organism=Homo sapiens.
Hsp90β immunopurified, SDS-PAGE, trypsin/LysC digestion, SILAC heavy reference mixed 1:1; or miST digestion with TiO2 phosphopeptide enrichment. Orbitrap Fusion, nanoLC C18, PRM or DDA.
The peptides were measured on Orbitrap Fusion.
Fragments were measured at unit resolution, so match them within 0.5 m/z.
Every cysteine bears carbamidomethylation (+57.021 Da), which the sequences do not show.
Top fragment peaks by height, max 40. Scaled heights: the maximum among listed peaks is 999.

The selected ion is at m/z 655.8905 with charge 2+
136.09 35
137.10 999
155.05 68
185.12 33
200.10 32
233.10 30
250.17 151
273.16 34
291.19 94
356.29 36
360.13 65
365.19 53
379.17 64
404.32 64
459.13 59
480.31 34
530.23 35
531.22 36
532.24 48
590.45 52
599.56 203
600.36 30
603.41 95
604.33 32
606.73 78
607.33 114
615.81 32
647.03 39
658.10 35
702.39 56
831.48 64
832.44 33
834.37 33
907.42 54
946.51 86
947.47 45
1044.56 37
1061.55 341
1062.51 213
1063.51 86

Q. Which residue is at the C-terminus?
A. K, that is, lysine.

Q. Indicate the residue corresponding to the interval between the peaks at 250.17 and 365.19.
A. Subtraction gives 115.02, which matches the residue mass of aspartate (D) (115.03).

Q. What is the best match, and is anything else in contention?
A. LK(+8)DDEVAQLK(+8)K(+8), 0.99

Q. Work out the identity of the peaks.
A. {"y1": 155.05, "y2": 291.19, "y3": 404.32, "y4": 532.24, "y5": 603.41, "y6": 702.39, "y7": 831.48, "y8": 946.51, "y9": 1061.55, "y9++": 531.22, "y10++": 599.56, "b2": 250.17, "b3": 365.19, "b4": 480.31, "b8": 907.42, "y1-H2O": 137.10, "y2-H2O": 273.16, "y9-NH3": 1044.56, "b2-NH3": 233.10, "p-H2O++": 647.03, "y5 iso1": 604.33, "y7 iso1": 832.44, "y8 iso1": 947.47, "y9 iso1": 1062.51}

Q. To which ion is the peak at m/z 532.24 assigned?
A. Identity of m/z 532.24: y4 - the last 4 residues (QLKK), charge 1+.

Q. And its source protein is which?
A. L-lactate dehydrogenase B chain (LDHB, P07195), residues 309 to 319.